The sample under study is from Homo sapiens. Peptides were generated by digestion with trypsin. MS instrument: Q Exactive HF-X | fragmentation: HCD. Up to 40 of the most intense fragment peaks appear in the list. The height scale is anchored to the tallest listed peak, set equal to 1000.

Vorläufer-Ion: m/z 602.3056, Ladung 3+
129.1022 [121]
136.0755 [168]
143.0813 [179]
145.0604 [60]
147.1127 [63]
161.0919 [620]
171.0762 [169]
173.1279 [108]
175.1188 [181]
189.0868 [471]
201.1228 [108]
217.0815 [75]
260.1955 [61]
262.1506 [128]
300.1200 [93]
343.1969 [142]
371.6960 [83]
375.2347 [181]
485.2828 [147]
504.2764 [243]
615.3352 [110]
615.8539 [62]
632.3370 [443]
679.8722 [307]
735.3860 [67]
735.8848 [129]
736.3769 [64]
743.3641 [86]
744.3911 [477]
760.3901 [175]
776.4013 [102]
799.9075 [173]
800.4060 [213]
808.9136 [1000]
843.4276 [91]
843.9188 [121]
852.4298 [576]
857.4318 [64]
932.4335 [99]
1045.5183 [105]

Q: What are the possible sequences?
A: TSEEERISLQQELSR
Match probability: 99%

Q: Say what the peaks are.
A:
y13^2	808.9136
a2	161.0919
y14^2	852.4298
y12^2	744.3911
b2	189.0868
y5	632.3370
y11^2	679.8722
y4	504.2764
y13-17^2	800.4060
y3	375.2347
y1	175.1188
y6	760.3901
y13-18^2	799.9075
b2-18	171.0762
y12-17^2	735.8848
y2	262.1506
y14-17^2	843.9188
int IS-28	173.1279
int IS	201.1228
b9	1045.5183
b8	932.4335
b3-18	300.1200
y14-18^2	843.4276
y6-17	743.3641
y6-18^2	371.6960
int SE	217.0815
y12-18^2	735.3860

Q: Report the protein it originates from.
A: Golgin subfamily A member 4 (GOLGA4, Q13439), residues 447 to 461.

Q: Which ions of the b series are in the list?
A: b2, b8 and b9.

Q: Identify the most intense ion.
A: m/z 808.9136 represents y13^2, namely the last 13 residues (EEERISLQQELSR), charge 2+.

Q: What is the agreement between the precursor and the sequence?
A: Compared with the calculated m/z (602.3060), the error amounts to -0.7 ppm.